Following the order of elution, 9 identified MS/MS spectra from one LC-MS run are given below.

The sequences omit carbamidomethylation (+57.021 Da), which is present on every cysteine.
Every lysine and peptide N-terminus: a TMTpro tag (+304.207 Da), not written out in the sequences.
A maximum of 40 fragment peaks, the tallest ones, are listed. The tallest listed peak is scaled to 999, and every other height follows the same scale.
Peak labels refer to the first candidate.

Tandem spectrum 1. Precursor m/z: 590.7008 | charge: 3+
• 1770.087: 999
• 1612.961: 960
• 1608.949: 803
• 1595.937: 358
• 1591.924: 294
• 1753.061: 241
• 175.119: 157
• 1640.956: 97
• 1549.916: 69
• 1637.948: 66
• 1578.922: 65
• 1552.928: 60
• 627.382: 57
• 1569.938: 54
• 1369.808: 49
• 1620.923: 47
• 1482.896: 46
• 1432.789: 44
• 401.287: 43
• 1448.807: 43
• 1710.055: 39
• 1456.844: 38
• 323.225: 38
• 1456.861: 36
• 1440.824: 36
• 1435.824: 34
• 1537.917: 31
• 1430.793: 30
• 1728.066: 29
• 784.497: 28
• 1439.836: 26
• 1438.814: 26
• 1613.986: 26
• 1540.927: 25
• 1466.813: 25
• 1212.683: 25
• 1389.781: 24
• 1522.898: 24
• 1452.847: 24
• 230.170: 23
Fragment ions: 175.119 (y(1) +R), 401.287 (y(3) +LI), 627.382 (y(5) +PE), 1369.808 (b(6)), 1482.896 (b(7) +L), 1770.087 (precursor)
Peptide call: KSYRPELIR [highly likely]
Chemical formula: C68[13C]14H138N18[15N]4O20
Bond coverage: 4 of 8

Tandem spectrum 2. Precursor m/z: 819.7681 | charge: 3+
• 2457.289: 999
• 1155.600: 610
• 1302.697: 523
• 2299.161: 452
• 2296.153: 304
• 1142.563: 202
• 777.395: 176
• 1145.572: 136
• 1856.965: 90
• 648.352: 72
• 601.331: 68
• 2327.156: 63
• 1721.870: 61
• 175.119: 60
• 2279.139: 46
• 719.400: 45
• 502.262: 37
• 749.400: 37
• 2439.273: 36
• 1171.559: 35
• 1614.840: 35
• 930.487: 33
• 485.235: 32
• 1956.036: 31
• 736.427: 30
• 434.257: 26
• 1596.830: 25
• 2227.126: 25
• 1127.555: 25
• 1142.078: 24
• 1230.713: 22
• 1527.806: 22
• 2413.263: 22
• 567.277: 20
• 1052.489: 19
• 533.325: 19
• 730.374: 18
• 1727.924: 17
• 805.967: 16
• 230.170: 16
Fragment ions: 175.119 (y(1) +R), 502.262 (y(4) +PTE), 601.331 (y(5) +V), 730.374 (y(6) +E), 930.487 (y(8) +SL), 1155.600 (y(10) +PQ), 1721.870 (y(16)), 736.427 (b(4)), 1302.697 (b(10)), 1527.806 (b(12) +PQ), 1614.840 (b(13) +S), 1727.924 (b(14) +L), 1856.965 (b(15) +E), 1956.036 (b(16) +V), 485.235 (y(4)-NH3), 719.400 (b(4)-NH3), 1596.830 (b(13)-H2O), 2457.289 (precursor), 567.277 (internal PPSVAD)
Peptide call: SSTRPPSVADPQSLEVPTER [highly likely]
Chemical formula: C98[13C]7H174N28[15N]2O37
Bond coverage: 8 of 19

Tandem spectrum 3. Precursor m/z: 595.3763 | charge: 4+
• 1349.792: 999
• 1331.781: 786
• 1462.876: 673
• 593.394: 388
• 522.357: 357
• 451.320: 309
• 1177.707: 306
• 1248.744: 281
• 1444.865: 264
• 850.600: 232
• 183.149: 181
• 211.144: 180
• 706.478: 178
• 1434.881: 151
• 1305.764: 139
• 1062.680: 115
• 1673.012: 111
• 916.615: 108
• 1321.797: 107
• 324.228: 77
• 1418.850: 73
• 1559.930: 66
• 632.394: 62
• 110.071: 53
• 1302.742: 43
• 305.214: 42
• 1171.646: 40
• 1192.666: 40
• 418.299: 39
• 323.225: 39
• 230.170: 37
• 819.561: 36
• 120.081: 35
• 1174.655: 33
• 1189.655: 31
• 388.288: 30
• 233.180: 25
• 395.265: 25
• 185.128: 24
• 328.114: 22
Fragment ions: 451.320 (y(1) +K), 522.357 (y(2) +A), 593.394 (y(3) +A), 706.478 (y(4) +L), 819.561 (y(5) +L), 916.615 (y(6) +P), 418.299 (b(1) +L), 850.600 (b(2) +K), 1062.680 (b(4) +PD), 1177.707 (b(5) +D), 1248.744 (b(6) +A), 1349.792 (b(7) +T), 1462.876 (b(8) +I), 1559.930 (b(9) +P), 1673.012 (b(10) +L), 1331.781 (b(7)-H2O), 1444.865 (b(8)-H2O), 1321.797 (a(7)), 1434.881 (a(8)), 183.149 (internal IP-CO), 185.128 (internal LA), 211.144 (internal IP), 324.228 (internal IPL), 328.114 (internal PDD), 395.265 (internal PLLA), 305.214 (whole tag)
Peptide call: LKPDDATIPLLAAK [almost certain]
Chemical formula: C91[13C]21H191N19[15N]6O29
Bond coverage: 12 of 13

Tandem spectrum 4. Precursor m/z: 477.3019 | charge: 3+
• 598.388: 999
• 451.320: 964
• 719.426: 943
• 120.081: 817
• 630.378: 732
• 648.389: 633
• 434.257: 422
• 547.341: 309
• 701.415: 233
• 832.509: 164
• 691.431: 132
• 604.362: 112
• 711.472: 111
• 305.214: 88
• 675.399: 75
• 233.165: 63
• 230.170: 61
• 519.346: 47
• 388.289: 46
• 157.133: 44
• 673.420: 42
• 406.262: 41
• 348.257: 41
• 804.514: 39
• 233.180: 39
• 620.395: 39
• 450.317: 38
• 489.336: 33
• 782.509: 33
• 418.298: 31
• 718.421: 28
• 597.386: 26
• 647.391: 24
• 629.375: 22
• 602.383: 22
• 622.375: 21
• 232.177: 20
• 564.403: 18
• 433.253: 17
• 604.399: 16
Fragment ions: 451.320 (y(1) +K), 598.388 (y(2) +F), 711.472 (y(3) +L), 782.509 (y(4) +A), 434.257 (b(1) +E), 547.341 (b(2) +L), 648.389 (b(3) +T), 719.426 (b(4) +A), 832.509 (b(5) +L), 630.378 (b(3)-H2O), 701.415 (b(4)-H2O), 406.262 (a(1)), 519.346 (a(2)), 620.395 (a(3)), 691.431 (a(4)), 804.514 (a(5)), 120.081 (immonium F), 305.214 (whole tag)
Peptide call: ELTALFK [almost certain]
Chemical formula: C55[13C]14H114N10[15N]4O17
Bond coverage: 6 of 6

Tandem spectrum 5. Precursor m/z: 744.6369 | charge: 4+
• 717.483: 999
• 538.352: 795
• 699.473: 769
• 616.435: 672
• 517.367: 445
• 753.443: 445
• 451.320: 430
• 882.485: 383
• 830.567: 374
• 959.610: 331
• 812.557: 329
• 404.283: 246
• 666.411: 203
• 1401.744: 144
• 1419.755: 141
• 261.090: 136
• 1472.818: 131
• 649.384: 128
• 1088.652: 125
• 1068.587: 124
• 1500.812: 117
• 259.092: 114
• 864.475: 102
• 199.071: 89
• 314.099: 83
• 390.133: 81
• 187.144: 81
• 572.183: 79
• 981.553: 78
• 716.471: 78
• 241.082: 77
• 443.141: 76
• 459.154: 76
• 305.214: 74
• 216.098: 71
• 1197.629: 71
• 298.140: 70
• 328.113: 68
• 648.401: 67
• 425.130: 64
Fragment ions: 451.320 (y(1) +K), 538.352 (y(2) +S), 666.411 (y(3) +Q), 753.443 (y(4) +S), 882.485 (y(5) +E), 981.553 (y(6) +V), 1068.587 (y(7) +S), 1197.629 (y(8) +E), 404.283 (b(1) +V), 517.367 (b(2) +L), 616.435 (b(3) +V), 717.483 (b(4) +T), 830.567 (b(5) +I), 959.610 (b(6) +E), 1088.652 (b(7) +E), 1419.755 (b(10) +DDT), 648.401 (y(3)-H2O), 649.384 (y(3)-NH3), 864.475 (y(5)-H2O), 699.473 (b(4)-H2O), 812.557 (b(5)-H2O), 1401.744 (b(10)-H2O), 1500.812 (b(11)-H2O), 216.098 (internal SQ), 241.082 (internal EE-H2O), 259.092 (internal EE), 261.090 (internal ME), 390.133 (internal MEE), 305.214 (whole tag)
Peptide call: VLVTIEEDDTVMEESVESQSK [almost certain]
Chemical formula: C114[13C]14H213N25[15N]4O48S
Bond coverage: 16 of 20

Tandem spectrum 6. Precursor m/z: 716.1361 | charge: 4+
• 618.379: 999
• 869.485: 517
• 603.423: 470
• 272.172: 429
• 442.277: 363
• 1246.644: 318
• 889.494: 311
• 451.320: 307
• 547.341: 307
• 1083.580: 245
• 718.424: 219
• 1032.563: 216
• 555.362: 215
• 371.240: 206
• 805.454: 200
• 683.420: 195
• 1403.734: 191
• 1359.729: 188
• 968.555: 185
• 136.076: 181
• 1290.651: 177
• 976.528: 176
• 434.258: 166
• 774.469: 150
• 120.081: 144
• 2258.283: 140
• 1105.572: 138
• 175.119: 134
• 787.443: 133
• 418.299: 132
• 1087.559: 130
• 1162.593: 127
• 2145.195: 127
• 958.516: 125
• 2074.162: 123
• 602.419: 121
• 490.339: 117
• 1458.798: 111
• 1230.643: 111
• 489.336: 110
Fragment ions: 175.119 (y(1) +R), 272.172 (y(2) +P), 371.240 (y(3) +V), 442.277 (y(4) +A), 555.362 (y(5) +I), 683.420 (y(6) +Q), 869.485 (y(8) +GE), 968.555 (y(9) +V), 1083.580 (y(10) +D), 1246.644 (y(11) +Y), 1359.729 (y(12) +I), 1458.798 (y(13) +V), 434.258 (b(1) +E), 547.341 (b(2) +I), 618.379 (b(3) +A), 774.469 (b(5) +VG), 889.494 (b(6) +D), 976.528 (b(7) +S), 1105.572 (b(8) +E), 1162.593 (b(9) +G), 1290.651 (b(10) +Q), 1403.734 (b(11) +I), 958.516 (b(7)-H2O), 1087.559 (b(8)-H2O), 136.076 (immonium Y)
Peptide call: EIAVGDSEGQIVIYDVGEQIAVPR [almost certain]
Chemical formula: C120[13C]7H206N30[15N]2O42
Bond coverage: 21 of 23

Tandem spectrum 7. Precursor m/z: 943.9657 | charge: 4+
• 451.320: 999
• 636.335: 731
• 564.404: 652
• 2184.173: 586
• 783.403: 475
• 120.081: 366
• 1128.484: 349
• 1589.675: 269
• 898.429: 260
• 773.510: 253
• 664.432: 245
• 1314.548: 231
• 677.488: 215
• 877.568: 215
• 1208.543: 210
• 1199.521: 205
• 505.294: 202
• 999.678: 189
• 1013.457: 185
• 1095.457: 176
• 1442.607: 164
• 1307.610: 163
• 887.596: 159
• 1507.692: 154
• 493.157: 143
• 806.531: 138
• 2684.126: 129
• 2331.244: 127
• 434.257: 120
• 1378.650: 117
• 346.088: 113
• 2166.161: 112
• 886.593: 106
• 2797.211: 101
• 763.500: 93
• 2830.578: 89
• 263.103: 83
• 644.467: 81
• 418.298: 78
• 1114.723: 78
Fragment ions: 451.320 (y(1) +K), 564.404 (y(2) +L), 677.488 (y(3) +L), 806.531 (y(4) +E), 877.568 (y(5) +A), 2184.173 (y(17)), 2331.244 (y(18) +F), 434.257 (b(1) +E), 505.294 (b(2) +A), 636.335 (b(3) +M), 783.403 (b(4) +F), 898.429 (b(5) +D), 1013.457 (b(6) +D), 1128.484 (b(7) +D), 1199.521 (b(8) +A), 1314.548 (b(9) +D), 1442.607 (b(10) +Q), 1589.675 (b(11) +F), 2684.126 (b(21)), 2797.211 (b(22) +L), 2166.161 (y(17)-H2O), 263.103 (internal FD), 346.088 (internal DDD), 493.157 (internal FDDD), 120.081 (immonium F)
Peptide call: EAMFDDDADQFPDDLSLDHSDLVAELLK [almost certain]
Chemical formula: C153[13C]14H256N34[15N]4O58S
Bond coverage: 18 of 27

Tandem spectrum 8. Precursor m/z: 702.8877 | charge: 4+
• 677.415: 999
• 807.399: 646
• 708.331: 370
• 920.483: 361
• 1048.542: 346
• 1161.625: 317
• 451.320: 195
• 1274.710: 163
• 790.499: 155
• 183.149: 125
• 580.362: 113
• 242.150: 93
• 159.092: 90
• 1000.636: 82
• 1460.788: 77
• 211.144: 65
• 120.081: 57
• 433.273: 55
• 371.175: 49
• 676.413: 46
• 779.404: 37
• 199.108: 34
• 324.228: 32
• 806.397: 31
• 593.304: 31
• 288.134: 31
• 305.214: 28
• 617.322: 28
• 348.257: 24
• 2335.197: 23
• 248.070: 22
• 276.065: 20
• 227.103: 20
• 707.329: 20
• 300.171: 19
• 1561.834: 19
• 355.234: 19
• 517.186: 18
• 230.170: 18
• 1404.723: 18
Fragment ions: 451.320 (y(1) +K), 580.362 (y(2) +E), 677.415 (y(3) +P), 790.499 (y(4) +L), 1000.636 (y(6) +PI), 433.273 (b(1) +Q), 593.304 (b(2) +C), 708.331 (b(3) +D), 807.399 (b(4) +V), 920.483 (b(5) +L), 1048.542 (b(6) +Q), 1161.625 (b(7) +L), 1274.710 (b(8) +L), 1460.788 (b(9) +W), 1561.834 (b(10) +T), 779.404 (a(4)), 183.149 (internal PI-CO), 199.108 (internal PE-CO), 211.144 (internal PI), 227.103 (internal PE), 242.150 (internal LQ), 248.070 (internal SC), 276.065 (internal CD), 288.134 (internal WT), 300.171 (internal LW), 324.228 (internal PIL), 355.234 (internal LQL), 371.175 (internal CPI), 159.092 (immonium W), 305.214 (whole tag)
Peptide call: QCDVLQLLWTSCPILPEK [almost certain]
Chemical formula: C114[13C]14H208N26[15N]4O35S2
Bond coverage: 15 of 17

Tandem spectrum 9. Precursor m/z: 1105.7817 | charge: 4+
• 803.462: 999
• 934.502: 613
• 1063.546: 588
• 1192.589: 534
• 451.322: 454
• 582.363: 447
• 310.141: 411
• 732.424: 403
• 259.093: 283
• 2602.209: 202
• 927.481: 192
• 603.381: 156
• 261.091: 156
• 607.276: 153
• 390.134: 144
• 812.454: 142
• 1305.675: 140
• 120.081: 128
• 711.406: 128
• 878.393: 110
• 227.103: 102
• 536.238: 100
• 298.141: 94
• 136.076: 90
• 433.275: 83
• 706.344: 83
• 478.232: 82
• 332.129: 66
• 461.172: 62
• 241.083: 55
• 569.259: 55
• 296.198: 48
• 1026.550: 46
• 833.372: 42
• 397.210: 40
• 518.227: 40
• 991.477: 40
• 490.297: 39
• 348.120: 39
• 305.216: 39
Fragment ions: 451.322 (y(1) +K), 582.363 (y(2) +M), 711.406 (y(3) +E), 812.454 (y(4) +T), 927.481 (y(5) +D), 1026.550 (y(6) +V), 2602.209 (y(20)), 433.275 (b(1) +Q), 490.297 (b(2) +G), 603.381 (b(3) +L), 732.424 (b(4) +E), 803.462 (b(5) +A), 934.502 (b(6) +M), 1063.546 (b(7) +E), 1192.589 (b(8) +E), 1305.675 (b(9) +I), 227.103 (internal PE), 241.083 (internal EE-H2O), 259.093 (internal EE), 261.091 (internal ME), 298.141 (internal PAE), 310.141 (internal PPD), 332.129 (internal EAM), 390.134 (internal MEE), 397.210 (internal PAEV), 461.172 (internal EAME), 478.232 (internal PPDPA), 536.238 (internal PEPPD), 569.259 (internal PAEVGD), 607.276 (internal PPDPAE), 120.081 (immonium F), 136.076 (immonium Y), 305.216 (whole tag)
Peptide call: QGLEAMEEILSSPEPPDPAEVGDLFYDCVDTEMK [highly likely]
Chemical formula: C180[13C]14H301N39[15N]4O67S3
Bond coverage: 16 of 33

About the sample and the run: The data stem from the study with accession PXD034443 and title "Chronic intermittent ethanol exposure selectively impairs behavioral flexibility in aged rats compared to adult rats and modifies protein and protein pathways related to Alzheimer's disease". The origin of the sample is Rattus norvegicus. Sample details: material: hippocampus; time: aged (70 weeks old at start); tmt mix: ethanol gavage and water gavage rats; fraction: 15. For digestion, trypsin was used. Instrument: Q Exactive HF.